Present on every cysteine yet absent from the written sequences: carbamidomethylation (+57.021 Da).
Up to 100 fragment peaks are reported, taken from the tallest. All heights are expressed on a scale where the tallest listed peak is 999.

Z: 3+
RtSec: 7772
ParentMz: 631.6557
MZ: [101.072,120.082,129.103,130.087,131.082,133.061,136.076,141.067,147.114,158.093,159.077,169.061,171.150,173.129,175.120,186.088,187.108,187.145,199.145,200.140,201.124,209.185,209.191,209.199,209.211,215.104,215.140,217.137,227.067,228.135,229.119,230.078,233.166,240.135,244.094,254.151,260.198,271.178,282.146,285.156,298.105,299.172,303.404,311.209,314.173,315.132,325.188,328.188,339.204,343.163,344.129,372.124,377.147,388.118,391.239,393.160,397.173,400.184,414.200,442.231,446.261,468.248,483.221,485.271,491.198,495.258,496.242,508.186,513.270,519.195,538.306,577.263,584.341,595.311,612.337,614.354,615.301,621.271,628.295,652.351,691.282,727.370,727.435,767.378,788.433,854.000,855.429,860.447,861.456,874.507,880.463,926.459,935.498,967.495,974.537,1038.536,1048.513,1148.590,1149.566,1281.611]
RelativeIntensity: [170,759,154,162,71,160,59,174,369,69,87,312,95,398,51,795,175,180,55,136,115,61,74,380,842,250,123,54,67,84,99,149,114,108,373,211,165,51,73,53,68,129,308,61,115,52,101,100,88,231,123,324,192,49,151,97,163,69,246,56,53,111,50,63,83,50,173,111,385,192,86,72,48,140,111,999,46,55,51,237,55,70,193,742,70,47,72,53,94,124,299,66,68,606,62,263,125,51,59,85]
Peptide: ANLDVVDQASIDNFMIK (99%)
Mods: none | Elemental formula: C82H133N21O28S | Theoretical neutral mass: 1891.9350 Da | Matched intensity: 63% | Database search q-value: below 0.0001 | Organism: Drosophila melanogaster | Observed mass: 1891.945 Da
Peak assignments: y1 at 147.114, y2 at 260.198, y3 at 391.239, y4 at 538.306, y5 at 652.351, y6 at 767.378, y7 at 880.463, y8 at 967.495, y9 at 1038.536, y11 at 1281.611, b2 at 186.088, b3 at 299.172, b4 at 414.200, b5 at 513.270, b6 at 612.337, b7 at 727.370, b8 at 855.429, b9 at 926.459, y1-18 at 129.103, y1-17 at 130.087, y10-18 at 1148.590, y10-17 at 1149.566, b2-17 at 169.061, b3-17 at 282.146, b4-17 at 397.173, b5-18 at 495.258, b5-17 at 496.242, b6-17 at 595.311, a2 at 158.093, a3 at 271.178, a5 at 485.271, a6 at 584.341, int. AS-28 at 131.082, int. AS-18 at 141.067, int. AS at 159.077, int. VV-28 at 171.150, int. SI-28 at 173.129, int. DV-28 at 187.108, int. VV at 199.145, int. NL-28 at 200.140, int. SI at 201.124, int. DV at 215.104, int. NL at 228.135, int. LD at 229.119, int. DN at 230.078, int. DQ at 244.094, int. DVV at 314.173, int. DQA at 315.132, int. LDV at 328.188, int. NLD at 343.163, int. DNF at 377.147, int. NFM at 393.160, int. NLDV at 442.231, int. DNFM at 508.186, Imm-Q at 101.072, Imm-F at 120.082
Likely also present: CDIFIPAAVEK, 2+, precursor 631.83. Ions: y4 at 446.261, y6 at 614.354, y7 at 727.435, y8 at 874.507

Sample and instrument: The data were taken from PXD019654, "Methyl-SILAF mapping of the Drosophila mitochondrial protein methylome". The biological material was derived from Drosophila melanogaster. Proteolysis: trypsin. Fragmentation type: HCD.